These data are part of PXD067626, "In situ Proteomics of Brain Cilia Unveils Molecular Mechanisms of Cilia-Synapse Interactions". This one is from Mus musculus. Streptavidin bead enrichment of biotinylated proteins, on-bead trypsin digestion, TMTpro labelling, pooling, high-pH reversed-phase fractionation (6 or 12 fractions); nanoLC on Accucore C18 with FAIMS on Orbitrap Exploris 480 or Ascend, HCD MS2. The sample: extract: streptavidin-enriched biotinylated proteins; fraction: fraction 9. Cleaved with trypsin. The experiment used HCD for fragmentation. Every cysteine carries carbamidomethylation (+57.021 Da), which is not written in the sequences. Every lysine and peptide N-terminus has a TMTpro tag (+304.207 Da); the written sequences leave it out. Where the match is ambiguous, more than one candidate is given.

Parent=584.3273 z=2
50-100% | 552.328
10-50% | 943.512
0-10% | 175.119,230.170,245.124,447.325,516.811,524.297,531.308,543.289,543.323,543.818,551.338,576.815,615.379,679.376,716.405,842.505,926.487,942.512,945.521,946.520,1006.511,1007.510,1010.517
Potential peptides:
1) M[+15.9949]ININSR [0.70]
Observed mass: 1166.640 Da
Labelled peaks: {"y1": 175.119, "y6": 716.405, "b3": 679.376, "y2-NH3": 245.124, "b3-CH4SO": 615.379, "b5-CH4SO": 842.505, "precursor-CH4SO++": 552.328}